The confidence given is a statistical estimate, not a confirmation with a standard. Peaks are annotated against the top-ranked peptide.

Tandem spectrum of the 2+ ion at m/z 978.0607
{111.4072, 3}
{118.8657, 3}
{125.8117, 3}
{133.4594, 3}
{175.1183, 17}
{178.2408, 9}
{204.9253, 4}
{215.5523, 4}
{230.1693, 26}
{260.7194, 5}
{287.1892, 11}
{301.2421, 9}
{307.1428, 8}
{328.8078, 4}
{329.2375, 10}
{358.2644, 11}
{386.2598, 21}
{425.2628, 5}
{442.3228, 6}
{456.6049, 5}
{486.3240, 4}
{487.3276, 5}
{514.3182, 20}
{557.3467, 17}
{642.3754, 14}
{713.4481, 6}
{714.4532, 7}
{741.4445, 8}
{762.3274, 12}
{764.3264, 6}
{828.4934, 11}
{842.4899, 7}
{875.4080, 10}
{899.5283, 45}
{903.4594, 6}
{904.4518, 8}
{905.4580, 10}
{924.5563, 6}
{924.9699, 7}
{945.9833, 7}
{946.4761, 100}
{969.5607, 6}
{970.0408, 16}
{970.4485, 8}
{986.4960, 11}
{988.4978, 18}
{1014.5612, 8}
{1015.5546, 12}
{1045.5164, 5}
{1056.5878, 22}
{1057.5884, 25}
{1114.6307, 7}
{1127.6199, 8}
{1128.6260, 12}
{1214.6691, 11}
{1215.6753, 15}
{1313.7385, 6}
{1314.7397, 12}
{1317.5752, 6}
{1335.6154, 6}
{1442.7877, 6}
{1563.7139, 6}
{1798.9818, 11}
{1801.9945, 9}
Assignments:
ion	m/z
y1	175.1183
intact tag	230.1693
b1	287.1892
a2	358.2644
b2	386.2598
a3	486.3240
b3	514.3182
b4	642.3754
a5	713.4481
b5	741.4445
y8	828.4934
b6	842.4899
y9	899.5283
y10	1014.5612
b8	1056.5878
b8 M+1	1057.5884
b9	1127.6199
y12	1214.6691
y12 M+1	1215.6753
y13	1313.7385
Leading candidate: (tmt)-GVQQVTVDAPVSSVALR
Probability: 99%
Not ruled out: -
Modifications: a TMT 6/10/11-plex tag on the N-terminus
Molecular formula: C82[13C]4H148N23[15N]O27
Precursor mass error: +0.9 ppm
Bond coverage: 10 of 16
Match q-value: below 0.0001

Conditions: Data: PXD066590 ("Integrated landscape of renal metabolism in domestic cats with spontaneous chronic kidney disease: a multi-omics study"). Sample organism: Felis catus. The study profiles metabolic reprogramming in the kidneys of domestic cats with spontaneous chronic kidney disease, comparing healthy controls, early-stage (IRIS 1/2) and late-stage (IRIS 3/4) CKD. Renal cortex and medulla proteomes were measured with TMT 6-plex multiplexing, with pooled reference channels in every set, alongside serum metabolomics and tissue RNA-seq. Conditions of this sample: material: kidney cortex. Proteins were proteolysed with trypsin. The measurements were made on Orbitrap Fusion Lumos.